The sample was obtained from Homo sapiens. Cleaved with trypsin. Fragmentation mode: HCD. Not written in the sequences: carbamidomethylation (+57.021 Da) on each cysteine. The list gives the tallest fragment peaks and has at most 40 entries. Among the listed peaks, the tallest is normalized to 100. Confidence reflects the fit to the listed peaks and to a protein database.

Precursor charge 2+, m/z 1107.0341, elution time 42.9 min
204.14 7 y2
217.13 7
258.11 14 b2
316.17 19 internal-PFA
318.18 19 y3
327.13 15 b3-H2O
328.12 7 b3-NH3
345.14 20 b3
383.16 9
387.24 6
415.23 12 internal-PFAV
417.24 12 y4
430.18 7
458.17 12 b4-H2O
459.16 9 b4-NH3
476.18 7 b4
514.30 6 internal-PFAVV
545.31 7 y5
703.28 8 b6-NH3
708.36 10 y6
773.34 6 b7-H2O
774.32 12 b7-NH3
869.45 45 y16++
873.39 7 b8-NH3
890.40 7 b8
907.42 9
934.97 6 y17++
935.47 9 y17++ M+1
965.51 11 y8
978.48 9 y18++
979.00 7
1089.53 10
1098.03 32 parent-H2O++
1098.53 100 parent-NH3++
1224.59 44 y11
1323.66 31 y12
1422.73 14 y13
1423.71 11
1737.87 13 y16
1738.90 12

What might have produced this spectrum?
1. QESMPFAVVGSDKEYQVNGK - 0.99

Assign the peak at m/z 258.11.
The peak at m/z 258.11 is the ion b2, which here means the first 2 residues (QE), charge 1+.

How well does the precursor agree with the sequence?
Against the calculated m/z of 1107.0308, the error is +3.0 ppm.

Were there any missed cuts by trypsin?
1 (after K13).

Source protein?
Neuronal-specific septin-3 (SEPTIN3, Q9UH03), residues 256 to 275.